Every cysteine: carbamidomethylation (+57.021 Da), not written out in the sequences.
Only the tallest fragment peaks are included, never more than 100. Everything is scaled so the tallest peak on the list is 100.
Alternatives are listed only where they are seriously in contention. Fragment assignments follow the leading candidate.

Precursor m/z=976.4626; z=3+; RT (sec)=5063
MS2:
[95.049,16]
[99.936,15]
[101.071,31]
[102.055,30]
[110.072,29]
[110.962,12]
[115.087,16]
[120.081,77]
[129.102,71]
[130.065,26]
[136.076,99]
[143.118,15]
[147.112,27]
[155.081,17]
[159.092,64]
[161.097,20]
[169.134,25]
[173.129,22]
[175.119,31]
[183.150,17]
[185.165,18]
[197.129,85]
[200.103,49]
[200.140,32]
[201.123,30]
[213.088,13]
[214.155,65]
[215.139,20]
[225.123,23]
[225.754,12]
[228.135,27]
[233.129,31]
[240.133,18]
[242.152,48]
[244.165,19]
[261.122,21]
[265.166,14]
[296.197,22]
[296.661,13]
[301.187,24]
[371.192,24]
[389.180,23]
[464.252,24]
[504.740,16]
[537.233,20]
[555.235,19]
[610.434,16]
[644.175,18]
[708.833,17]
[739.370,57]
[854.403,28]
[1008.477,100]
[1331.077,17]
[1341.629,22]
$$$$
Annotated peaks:
147.112 y(1) +K
244.165 y(2) +P
301.187 y(3) +G
464.252 y(4) +Y
739.370 y(7) +GAF
854.403 y(8) +D
1008.477 y(10) +PG
504.740 y(10)++
242.152 b(2) +QL
129.102 y(1)-H2O
225.123 b(2)-NH3
101.071 a(1)
214.155 a(2)
155.081 int. PG
173.129 int. SL-CO
201.123 int. SL
102.055 immonium E
120.081 immonium F
136.076 immonium Y
159.092 immonium W
Hits:
1. QLQNSLMDFGEPWKMNPGDGAFYGPK	90%
Formula: C132H191N33O39S2 | Precursor mass error: +8.2 ppm | Intensity explained: 53% | Backbone bonds with an ion: 8 of 25 | From protein: Threonine--tRNA ligase 2, cytoplasmic (TARS3, A2RTX5) | Protein positions: 597-622 | Measured neutral mass: 2926.366 Da | Order not shown by the fragments: Q1-L2, Q3-N16, P17-G18, G20-F22

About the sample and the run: Source species: Homo sapiens. The peptides result from digestion with trypsin. MS/MS fragmentation: HCD.